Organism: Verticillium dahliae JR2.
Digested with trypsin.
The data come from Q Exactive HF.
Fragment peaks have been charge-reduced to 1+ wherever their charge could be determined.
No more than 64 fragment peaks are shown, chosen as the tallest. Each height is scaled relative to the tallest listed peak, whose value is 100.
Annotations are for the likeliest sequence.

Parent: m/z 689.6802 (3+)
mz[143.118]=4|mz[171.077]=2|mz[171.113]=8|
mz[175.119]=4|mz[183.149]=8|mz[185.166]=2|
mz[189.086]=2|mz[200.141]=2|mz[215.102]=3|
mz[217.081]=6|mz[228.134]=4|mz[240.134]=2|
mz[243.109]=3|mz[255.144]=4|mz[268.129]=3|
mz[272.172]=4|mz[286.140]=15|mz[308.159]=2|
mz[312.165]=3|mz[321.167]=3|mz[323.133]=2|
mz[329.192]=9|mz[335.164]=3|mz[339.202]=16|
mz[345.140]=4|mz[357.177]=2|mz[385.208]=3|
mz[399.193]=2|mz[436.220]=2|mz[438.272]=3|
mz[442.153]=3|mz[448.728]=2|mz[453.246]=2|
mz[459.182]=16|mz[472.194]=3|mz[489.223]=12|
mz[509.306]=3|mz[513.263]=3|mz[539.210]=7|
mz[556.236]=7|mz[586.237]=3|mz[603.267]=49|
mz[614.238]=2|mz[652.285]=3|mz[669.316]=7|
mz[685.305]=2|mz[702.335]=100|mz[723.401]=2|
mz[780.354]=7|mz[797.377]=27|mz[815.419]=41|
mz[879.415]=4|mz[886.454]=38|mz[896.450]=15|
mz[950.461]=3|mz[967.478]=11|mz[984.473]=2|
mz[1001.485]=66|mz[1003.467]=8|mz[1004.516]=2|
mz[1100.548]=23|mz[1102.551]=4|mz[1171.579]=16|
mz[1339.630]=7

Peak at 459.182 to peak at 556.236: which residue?
The step is 97.054; proline (P) has residue mass 97.053 and matches it.

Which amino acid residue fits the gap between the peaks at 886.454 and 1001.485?
The two peaks differ by 115.031; this matches aspartate (D), residue mass 115.027.

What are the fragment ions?
175.119: y1, 272.172: y2, 329.192: y3, 489.223: y4, 603.267: y5, 702.335: y6, 815.419: y7, 886.454: y8, 1001.485: y9, 1100.548: y10, 1171.579: y11, 217.081: b2, 345.140: b3, 459.182: b4, 556.236: b5, 669.316: b6, 797.377: b7, 896.450: b8, 967.478: b9, 255.144: y2-17, 312.165: y3-17, 472.194: y4-17, 586.237: y5-17, 685.305: y6-17, 442.153: b4-17, 539.210: b5-17, 652.285: b6-17, 780.354: b7-17, 879.415: b8-17, 950.461: b9-17, 189.086: a2, 143.118: int VA-28, 171.113: int VA, 200.141: int QV-28, 215.102: int VD, 228.134: int QV, 243.109: int QN, 286.140: int AVD, 339.202: int PIQ, 357.177: int AVDA, 385.208: int VAVD, 438.272: int PIQV, 453.246: int QNPI, 509.306: int PIQVA

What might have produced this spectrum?
TDQNPIQVAVDAIVNC(+57.02)GPR - 0.99

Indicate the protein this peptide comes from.
Small ribosomal subunit protein uS7 domain-containing protein (BJF96_g4086, A0A2J8ECA0), residues 112 to 130.

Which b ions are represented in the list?
b2, b3, b4, b5, b6, b7, b8 and b9.

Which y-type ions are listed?
y1, y2, y3, y4, y5, y6, y7, y8, y9, y10 and y11.

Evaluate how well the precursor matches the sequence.
Taking 689.6811 as the calculated m/z, the error equals -1.3 ppm.